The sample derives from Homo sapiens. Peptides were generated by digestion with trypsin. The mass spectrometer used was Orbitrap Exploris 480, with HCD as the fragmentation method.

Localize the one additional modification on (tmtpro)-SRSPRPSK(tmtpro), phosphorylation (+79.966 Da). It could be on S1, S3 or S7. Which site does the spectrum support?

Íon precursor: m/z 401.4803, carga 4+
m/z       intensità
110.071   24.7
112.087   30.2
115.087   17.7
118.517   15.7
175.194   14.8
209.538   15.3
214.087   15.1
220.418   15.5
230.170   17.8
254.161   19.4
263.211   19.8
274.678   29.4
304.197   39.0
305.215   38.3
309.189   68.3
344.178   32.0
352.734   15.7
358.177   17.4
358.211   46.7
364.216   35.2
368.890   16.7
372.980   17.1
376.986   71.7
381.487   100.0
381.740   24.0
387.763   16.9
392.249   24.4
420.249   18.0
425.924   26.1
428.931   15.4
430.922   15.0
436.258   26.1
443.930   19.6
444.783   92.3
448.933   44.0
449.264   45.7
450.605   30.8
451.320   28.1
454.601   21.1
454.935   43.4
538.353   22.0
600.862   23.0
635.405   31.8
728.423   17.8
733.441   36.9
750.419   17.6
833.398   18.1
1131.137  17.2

The site of modification is S3; the peptide is (tmtpro)-SRS(ph)PRPSK(tmtpro). There is a fit between b2(2+) at 274.678 and b1 at 392.249 and S3, and none between b2(2+) at 274.678 and b1 at 392.249 and S1. Judged by y5(2+) at 444.783, y2 at 538.353 and y3 at 635.405, the fit is to S3 and not to S7.

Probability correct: 99%
Ions assigned:
| m/z | ion |
|---|---|
| 112.087 | immonium R-NH3 |
| 274.678 | b2(2+) |
| 305.215 | tag ion |
| 309.189 | b3-H3PO4(2+) |
| 358.177 | b3(2+) |
| 376.986 | prec-H3PO4(4+) |
| 392.249 | b1 |
| 444.783 | y5(2+) |
| 451.320 | y1 |
| 538.353 | y2 |
| 635.405 | y3 |